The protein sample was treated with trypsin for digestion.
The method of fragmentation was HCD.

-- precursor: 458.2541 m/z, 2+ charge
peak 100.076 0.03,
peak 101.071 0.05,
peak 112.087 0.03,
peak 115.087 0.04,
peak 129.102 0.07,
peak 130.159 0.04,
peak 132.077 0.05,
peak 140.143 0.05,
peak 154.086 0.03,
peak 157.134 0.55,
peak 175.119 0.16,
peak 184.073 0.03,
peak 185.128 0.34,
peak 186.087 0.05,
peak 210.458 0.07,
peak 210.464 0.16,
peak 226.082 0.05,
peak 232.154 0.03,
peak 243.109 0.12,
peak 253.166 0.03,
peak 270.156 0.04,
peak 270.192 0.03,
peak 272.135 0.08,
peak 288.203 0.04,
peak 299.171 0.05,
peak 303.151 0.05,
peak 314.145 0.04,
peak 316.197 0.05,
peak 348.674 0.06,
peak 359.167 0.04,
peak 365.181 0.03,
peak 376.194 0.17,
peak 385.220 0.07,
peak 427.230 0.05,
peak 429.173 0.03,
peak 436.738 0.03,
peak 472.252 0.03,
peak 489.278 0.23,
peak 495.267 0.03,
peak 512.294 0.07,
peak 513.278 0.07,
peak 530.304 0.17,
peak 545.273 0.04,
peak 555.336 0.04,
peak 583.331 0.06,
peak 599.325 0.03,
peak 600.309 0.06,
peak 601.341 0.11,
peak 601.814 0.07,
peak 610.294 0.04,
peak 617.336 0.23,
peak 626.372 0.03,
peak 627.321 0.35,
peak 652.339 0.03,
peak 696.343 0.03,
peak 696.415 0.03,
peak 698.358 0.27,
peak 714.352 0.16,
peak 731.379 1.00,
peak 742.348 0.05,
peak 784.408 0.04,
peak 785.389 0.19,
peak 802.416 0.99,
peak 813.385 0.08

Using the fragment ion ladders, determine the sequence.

From precursor m/z 458.2541 and charge 2+, the neutral mass comes to 914.494 Da.

The y ladder begins at 19.018 (water plus a proton) and is read from the C-terminus:
y(n) 376.194: +357.176 = a gap of unknown composition
y(n) 489.278: +113.084 = L/I
y(n) 617.336: +128.058 = Q
y(n) 731.379: +114.043 = N
y(n) 802.416: +71.037 = A
Subtracting the last y ion from MH+: 113.08 = L/I

Starting from a proton (1.007), the b series reads from the N-terminus:
b2 185.128: +184.121 = maybe A + L/I; order not shown
b3 299.171: +114.043 = N
b4 427.230: +128.059 = Q
b6 696.415: +269.185 = maybe L/I + R; order not shown
The last b ion falls 201.08 short of MH+ minus water, which corresponds to maybe N + S; order not shown

From b 696.415, y 376.194 and the neutral mass: 156.10 = R

These steps get as far as LANQLR[201.08 Da], leaving the gaps open. Mass does not tell L from I, so L stands for either.

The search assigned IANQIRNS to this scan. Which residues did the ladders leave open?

201.08 Da is NS, whose residues add up to 201.075.
The peptide's calculated mass is 914.493 Da.

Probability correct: 99%
Assignments: 101.071: immonium Q | 112.087: immonium R-NH3 | 157.134: a2 | 185.128: b2 | 186.087: internal AN | 243.109: internal NQ | 270.192: internal IR | 299.171: b3 | 314.145: internal ANQ | 359.167: y3-NH3 | 376.194: y3 | 427.230: b4 | 472.252: y4-NH3 | 489.278: y4 | 512.294: internal NQIR | 599.325: y5-H2O | 600.309: y5-NH3 | 617.336: y5 | 696.415: b6 | 714.352: y6-NH3 | 731.379: y6 | 784.408: y7-H2O | 785.389: y7-NH3 | 802.416: y7